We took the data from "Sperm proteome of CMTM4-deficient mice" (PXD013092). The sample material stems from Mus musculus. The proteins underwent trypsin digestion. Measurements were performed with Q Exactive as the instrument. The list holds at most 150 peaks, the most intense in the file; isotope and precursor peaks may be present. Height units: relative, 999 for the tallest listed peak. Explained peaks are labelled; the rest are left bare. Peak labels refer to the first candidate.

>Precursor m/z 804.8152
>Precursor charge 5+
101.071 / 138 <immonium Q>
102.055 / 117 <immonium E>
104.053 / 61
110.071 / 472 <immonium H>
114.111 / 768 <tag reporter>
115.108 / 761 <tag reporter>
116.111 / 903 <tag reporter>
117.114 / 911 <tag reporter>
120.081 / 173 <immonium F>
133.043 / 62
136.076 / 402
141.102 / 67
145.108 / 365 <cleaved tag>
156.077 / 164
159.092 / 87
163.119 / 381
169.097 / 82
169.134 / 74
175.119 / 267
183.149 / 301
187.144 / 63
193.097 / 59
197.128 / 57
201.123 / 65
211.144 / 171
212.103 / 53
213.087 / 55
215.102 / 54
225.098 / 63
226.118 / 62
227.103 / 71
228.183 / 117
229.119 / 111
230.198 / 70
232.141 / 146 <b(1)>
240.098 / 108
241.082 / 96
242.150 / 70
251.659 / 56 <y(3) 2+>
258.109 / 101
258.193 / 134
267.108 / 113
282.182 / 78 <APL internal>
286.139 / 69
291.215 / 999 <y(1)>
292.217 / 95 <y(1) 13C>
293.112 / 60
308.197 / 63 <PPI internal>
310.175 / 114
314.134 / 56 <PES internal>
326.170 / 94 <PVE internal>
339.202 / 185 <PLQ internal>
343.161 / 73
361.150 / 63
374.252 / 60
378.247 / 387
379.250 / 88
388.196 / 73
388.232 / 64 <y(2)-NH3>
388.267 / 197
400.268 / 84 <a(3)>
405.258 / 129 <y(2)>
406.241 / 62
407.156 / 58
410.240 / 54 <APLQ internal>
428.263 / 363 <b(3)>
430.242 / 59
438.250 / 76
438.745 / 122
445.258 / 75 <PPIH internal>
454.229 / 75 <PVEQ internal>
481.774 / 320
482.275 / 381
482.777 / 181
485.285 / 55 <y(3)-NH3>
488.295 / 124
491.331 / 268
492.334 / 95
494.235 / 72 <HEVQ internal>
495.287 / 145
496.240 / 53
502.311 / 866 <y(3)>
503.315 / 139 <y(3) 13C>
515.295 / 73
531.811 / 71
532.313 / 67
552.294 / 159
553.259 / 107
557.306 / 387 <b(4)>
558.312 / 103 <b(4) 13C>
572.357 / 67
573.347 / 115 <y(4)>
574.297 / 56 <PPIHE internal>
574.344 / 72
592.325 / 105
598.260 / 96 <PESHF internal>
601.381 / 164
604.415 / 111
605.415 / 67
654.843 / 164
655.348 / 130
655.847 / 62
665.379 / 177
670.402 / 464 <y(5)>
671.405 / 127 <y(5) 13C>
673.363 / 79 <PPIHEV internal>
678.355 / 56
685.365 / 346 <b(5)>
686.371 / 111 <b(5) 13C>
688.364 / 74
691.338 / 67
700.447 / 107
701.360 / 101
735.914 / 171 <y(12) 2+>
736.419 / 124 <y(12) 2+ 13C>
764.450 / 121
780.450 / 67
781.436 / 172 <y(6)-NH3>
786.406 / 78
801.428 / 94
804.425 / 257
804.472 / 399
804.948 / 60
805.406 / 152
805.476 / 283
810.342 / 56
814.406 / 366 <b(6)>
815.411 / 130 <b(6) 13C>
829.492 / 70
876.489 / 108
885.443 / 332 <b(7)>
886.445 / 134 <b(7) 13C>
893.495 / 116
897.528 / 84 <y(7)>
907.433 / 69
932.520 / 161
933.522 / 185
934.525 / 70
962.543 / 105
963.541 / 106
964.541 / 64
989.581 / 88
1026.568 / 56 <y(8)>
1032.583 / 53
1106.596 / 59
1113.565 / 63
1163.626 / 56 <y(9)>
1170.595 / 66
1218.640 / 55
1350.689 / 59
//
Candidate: (+144.10)-SPVEQEAPLQAPESHFETIVDTPPIHEVQPAPNK(+144.10) (prob. 90%)
Mods: an iTRAQ 4-plex tag on the N-terminus and an iTRAQ 4-plex tag on K34
Molecular formula: C174[13C]6H279N45[15N]2O57
Monoisotopic mass: 4019.0520 Da
Intensity explained: 50%
Bond coverage: 15 of 33
Protein: Leucine rich repeat containing 37A (Lrrc37a, B1AWG4)
Protein's organism: Mus musculus
Observed mass: 4019.040 Da